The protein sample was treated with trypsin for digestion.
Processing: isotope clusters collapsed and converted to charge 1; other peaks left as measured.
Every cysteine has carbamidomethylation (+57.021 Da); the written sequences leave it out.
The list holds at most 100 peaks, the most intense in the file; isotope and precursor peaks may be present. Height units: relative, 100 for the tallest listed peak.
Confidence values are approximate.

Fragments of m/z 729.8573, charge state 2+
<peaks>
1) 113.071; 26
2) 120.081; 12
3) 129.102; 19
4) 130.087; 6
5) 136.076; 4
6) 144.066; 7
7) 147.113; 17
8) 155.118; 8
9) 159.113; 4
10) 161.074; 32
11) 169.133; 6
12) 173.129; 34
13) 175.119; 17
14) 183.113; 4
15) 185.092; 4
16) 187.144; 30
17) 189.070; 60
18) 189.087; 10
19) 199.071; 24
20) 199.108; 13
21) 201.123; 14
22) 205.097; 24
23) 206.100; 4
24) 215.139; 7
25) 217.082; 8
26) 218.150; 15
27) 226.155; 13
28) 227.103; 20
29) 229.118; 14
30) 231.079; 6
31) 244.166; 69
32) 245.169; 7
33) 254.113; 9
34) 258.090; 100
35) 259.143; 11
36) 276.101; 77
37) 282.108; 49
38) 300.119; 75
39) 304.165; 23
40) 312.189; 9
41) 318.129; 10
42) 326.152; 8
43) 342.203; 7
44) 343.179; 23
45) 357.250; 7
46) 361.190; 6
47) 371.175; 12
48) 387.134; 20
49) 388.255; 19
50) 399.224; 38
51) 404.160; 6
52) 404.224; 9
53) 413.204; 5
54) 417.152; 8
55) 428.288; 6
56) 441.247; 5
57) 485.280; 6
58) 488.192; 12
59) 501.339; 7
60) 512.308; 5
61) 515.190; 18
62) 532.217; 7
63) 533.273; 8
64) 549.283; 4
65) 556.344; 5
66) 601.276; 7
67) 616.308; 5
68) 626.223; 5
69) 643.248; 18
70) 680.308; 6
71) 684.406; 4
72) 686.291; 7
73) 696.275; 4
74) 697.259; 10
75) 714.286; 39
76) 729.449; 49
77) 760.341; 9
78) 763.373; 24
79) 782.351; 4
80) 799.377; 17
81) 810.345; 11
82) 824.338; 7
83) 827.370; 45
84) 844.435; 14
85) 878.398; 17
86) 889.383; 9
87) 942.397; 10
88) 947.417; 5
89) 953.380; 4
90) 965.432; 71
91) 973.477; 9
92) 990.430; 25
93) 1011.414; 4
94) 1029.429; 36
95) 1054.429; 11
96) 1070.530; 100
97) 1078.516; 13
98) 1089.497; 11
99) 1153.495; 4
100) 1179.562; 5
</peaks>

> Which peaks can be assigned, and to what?
147.113,y1
244.166,y2
357.250,y3
428.288,y4
556.344,y5
684.406,y6
844.435,y7
973.477,y8
1070.530,y9
189.070,b2
276.101,b3
129.102,y1-H2O
130.087,y1-NH3
226.155,y2-H2O
258.090,b3-H2O
371.175,b4-H2O
161.074,a2
387.134,internal-PEC
417.152,internal-CQQ
441.247,internal-QQAL
488.192,internal-CQQA
515.190,internal-PECQ
643.248,internal-PECQQ
714.286,internal-PECQQA
245.169,y2 M+1

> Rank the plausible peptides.
GMSIPECQQALPK
ID confidence: 99%
Also possible: n/a

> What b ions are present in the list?
b2 and b3.

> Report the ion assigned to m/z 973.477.
mz=973.477; ion=y8; description=the last 8 residues (ECQQALPK), charge 1+

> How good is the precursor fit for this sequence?
Calculated m/z: 729.8576; error: -0.4 ppm.

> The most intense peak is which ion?
m/z 258.090 is labelled b3-H2O, which refers to the first 3 residues (GMS), charge 1+ after loss of water.